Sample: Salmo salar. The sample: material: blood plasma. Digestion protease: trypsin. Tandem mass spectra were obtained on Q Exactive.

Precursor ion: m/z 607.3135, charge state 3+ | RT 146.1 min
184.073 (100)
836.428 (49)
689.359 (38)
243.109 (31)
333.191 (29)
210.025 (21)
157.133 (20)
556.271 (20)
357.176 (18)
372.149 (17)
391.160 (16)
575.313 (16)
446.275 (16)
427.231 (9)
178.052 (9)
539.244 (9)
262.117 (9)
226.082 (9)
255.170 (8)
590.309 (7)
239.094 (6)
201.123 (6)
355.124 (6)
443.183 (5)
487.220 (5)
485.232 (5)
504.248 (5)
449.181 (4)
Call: AINQELSDLFNELWK 99%
Mods: none
Formula: C83H126N20O26
Calculated mass: 1818.9152 Da
Precursor mass error: +1.9 ppm
Share of listed intensity explained: 63%
Bond coverage: 7 of 14
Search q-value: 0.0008
Protein match: Uridylate-specific endoribonuclease (endouc, A0A1S3KQ48)
Position in protein: 30-44
Species: Salmo salar
Precursor neutral mass: 1818.919 Da
Residues the ladder does not order: A1-Q4, L6-L9, W14-K15
Ion assignments: 157.133 (a2) | 201.123 (internal-LS) | 243.109 (internal-NQ) | 262.117 (internal-FN) | 333.191 (y2) | 357.176 (internal-NEL) | 372.149 (internal-NQE) | 391.160 (internal-FNE) | 427.231 (b4) | 446.275 (y3) | 485.232 (internal-INQE) | 504.248 (internal-LFNE) | 539.244 (b5-NH3) | 556.271 (b5) | 575.313 (y4) | 689.359 (y5) | 836.428 (y6)